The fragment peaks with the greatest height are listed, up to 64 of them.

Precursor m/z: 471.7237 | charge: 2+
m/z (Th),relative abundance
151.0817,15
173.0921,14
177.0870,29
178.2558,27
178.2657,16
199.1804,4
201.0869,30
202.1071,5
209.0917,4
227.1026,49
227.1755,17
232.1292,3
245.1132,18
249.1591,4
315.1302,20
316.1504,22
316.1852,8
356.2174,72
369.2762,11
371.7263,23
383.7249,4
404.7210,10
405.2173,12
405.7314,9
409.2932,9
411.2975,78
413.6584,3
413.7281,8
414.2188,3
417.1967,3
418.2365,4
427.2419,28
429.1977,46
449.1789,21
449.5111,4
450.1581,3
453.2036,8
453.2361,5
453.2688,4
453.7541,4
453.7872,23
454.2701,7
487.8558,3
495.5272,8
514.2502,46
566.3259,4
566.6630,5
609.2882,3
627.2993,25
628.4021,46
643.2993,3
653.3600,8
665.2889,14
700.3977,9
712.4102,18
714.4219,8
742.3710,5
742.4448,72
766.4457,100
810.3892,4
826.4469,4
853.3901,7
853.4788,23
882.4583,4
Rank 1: AEVEPTPEA
Certainty: very high, 99%
PTMs: none
Chemical formula: C40H63N9O17
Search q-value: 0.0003
Protein: Protein HEXIM1 (HEXIM1, O94992)
Location: 107-115
Protein's organism: Homo sapiens
Order not shown by the fragments: A1-E2, P7-E8
Labelled peaks: 173.0921 -> a2+, 201.0869 -> b2+, 316.1504 -> y3+, 417.1967 -> y4+, 429.1977 -> b4+, 514.2502 -> y5+, 609.2882 -> b6-H2O+, 627.2993 -> b6+, 643.2993 -> y6+, 742.3710 -> y7+, 853.3901 -> b8+
Probable second peptide in the scan: AENPKLISA (2+, m/z 471.77): 177.0870 -> y2+, 315.1302 -> b3+, 628.4021 -> y6+, 653.3600 -> b6+, 742.4448 -> y7+, 766.4457 -> b7+, 853.4788 -> b8+

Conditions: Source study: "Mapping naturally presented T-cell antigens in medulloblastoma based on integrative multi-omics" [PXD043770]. Biological source: Homo sapiens. Conditions of this sample: material: brain tumor tissue; clinical group: medulloblastoma; extract: HLA class I immunoprecipitation (W6/32). Data were acquired on peptides that had not been treated with a protease. Fragment spectra were generated by CID and measured on Orbitrap Fusion Lumos.